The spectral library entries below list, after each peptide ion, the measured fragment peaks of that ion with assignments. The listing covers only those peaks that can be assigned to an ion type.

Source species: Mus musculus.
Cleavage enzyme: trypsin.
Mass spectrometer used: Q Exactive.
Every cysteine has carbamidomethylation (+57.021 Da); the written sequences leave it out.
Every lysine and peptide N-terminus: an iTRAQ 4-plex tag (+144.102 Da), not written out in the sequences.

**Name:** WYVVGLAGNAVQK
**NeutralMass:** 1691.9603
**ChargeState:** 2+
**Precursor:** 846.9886
  Peak m/z  abundance assignment
  136.0760        419 Y immonium
  145.1080        701 cleaved tag
  159.0920        156 W immonium
  243.1090        109 internal-AGN
  291.2150       1000         y1
  303.1940         97         a1
  314.1460        135 internal-AGNA
  331.1890        512         b1
  401.2630        194     y2-H2O
  402.2460        427     y2-NH3
  413.2160         89 internal-NAVQ
  419.2730        389         y2
  494.2520        680         b2
  518.3440        269         y3
  565.3270        190         a3
  589.3790        184         y4
  593.3210        716         b3
  692.3860        185         b4
  749.4110        285         b5
  760.4470        218         y6
  831.4830        208         y7
  862.4990         87         b6
 1001.5860        249         y9
 1100.6560         91        y10
//
Match confidence: 0.99

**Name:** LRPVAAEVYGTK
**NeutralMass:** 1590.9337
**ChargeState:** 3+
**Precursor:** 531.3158
  Peak m/z  abundance assignment
  102.0550         91 E immonium
  136.0760        661 Y immonium
  145.1090        227 cleaved tag
  201.0870         39 internal-AE
  221.0920         40 internal-YG
  291.2150        723         y1
  297.6720         44   y4-H2O²⁺
  305.7110         54       b4²⁺
  341.2300        147       b5²⁺
  374.2520         48     y2-H2O
  376.7480        298       b6²⁺
  392.2620        312         y2
  397.2680         62     b2-NH3
  414.2950        118         b2
  431.2730        123     y3-H2O
  441.2700        700       b7²⁺
  449.2840       1000         y3
  490.8040         86       b8²⁺
  582.4210         45         a4
  593.3910         62     b4-NH3
  594.3370         74     y4-H2O
  610.4150         50         b4
  612.3470        778         y4
  653.4610         72         a5
  664.4270         82     b5-NH3
  681.4530        186         b5
  711.4160        122         y5
  724.4950        163         a6
  735.4650         50     b6-NH3
  752.4900        262         b6
  853.5380        382         a7
  864.5070         50     b7-NH3
  881.5330        959         b7
  952.6070        137         a8
  980.6010        136         b8
//
Match confidence: 0.99

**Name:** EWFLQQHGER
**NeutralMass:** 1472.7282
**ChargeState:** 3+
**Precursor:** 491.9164
  Peak m/z  abundance assignment
  101.0710        191 Q immonium
  110.0710        494 H immonium
  120.0810        370 F immonium
  145.1080        389 cleaved tag
  158.0920        145     y1-NH3
  159.0920         89 W immonium
  175.1190        790         y1
  195.0880        100 internal-HG
  246.1570        160         a1
  249.6250        229       y4²⁺
  274.1520        413         b1
  361.1830        728         y3
  460.2310        536         b2
  481.2150        129     y4-NH3
  498.2420        667         y4
  579.3060        454         a3
  607.3000       1000         b3
  609.2720        238     y5-NH3
  626.3000        324         y5
  720.3840        228         b4
  737.3340        221     y6-NH3
  754.3590        245         y6
  848.4430         79         b5
  867.4440        120         y7
 1014.5100         77         y8
//
Match confidence: 0.99